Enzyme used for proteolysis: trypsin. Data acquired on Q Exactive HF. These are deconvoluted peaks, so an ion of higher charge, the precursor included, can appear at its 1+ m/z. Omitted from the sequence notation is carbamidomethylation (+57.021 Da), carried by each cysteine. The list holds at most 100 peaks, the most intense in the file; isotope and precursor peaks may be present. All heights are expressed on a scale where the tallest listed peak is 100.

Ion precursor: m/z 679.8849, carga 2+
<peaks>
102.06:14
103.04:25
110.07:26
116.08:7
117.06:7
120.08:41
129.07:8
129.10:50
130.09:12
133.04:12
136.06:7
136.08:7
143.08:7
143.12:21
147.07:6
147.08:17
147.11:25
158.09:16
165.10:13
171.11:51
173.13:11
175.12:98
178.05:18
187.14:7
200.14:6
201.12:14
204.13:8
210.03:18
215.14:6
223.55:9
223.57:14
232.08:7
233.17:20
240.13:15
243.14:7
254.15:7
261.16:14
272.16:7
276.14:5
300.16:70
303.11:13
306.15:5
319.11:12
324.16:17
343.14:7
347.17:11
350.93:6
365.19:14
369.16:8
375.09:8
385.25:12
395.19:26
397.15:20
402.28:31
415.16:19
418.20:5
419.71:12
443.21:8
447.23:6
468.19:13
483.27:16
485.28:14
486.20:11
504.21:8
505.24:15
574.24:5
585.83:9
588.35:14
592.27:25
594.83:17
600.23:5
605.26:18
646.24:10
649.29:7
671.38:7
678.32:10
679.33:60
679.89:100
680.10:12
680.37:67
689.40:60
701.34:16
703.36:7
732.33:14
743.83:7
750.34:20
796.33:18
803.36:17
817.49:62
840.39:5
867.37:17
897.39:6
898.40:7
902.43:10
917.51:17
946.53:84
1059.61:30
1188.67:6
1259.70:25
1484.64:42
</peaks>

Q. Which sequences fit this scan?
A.
* VAEIEKTADVKR (prob. 99%)

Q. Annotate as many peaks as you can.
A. y1 175.12; y3 402.28; y5 588.35; y6 689.40; y7 817.49; y8 946.53; y9 1059.61; y10 1188.67; y10 2+ 594.83; y11 1259.70; b2 171.11; b3 300.16; y1-NH3 158.09; y10-H2O 2+ 585.83; a2 143.12; a3 272.16; parent 2+ 679.89; internal-AEIE 443.21; immonium E 102.06

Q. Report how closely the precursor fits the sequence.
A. The calculated m/z comes out at 679.8855, for an error of -0.9 ppm.